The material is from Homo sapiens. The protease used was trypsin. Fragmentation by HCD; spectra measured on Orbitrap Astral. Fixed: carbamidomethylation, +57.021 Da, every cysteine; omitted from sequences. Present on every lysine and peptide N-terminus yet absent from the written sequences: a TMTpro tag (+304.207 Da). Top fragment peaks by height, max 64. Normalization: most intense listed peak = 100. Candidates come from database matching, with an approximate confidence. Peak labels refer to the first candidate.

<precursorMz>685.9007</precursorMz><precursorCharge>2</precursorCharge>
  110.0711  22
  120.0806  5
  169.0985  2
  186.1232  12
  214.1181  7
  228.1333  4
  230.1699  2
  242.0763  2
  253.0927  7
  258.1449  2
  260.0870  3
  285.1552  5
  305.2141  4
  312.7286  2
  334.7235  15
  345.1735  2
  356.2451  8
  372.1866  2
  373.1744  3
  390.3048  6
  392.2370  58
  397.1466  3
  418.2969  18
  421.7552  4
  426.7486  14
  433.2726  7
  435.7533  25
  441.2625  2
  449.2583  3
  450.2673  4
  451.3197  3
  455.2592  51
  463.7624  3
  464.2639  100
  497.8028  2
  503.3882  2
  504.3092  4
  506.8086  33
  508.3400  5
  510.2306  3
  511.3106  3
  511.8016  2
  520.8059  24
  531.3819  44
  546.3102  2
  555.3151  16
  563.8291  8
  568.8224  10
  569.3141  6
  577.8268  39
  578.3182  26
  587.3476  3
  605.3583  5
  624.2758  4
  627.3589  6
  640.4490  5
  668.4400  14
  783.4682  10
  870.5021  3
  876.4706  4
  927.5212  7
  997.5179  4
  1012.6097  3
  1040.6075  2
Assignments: 418.30 b1 | 531.38 b2 | 668.44 b3 | 783.47 b4 | 870.50 b5 | 435.75 b5^2 | 927.52 b6 | 464.26 b6^2 | 1040.61 b7 | 520.81 b7^2 | 577.83 b8^2 | 627.36 b9^2 | 426.75 b5-18^2 | 455.26 b6-18^2 | 511.80 b7-18^2 | 568.82 b8-18^2 | 569.31 b8-17^2 | 390.30 a1 | 503.39 a2 | 640.45 a3 | 1012.61 a7 | 186.12 internal NV-28 | 214.12 internal NV | 228.13 internal LN | 242.08 internal DSG-18 | 253.09 internal HD | 258.14 internal SGL | 260.09 internal DSG | 285.16 internal GLN | 372.19 internal SGLN | 373.17 internal DSGL | 397.15 internal HDSG | 110.07 immonium H | 305.21 whole tag
Match: LLHDSGLNVV
Match confidence: almost certain, 99%
Next best: -
Formula: C55[13C]7H104N14[15N]2O18 | Calculated mass: 1369.7890 Da | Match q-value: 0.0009 | Taxon: Homo sapiens | Cleavage: one end was not made by the enzyme | Residues the ladder does not order: none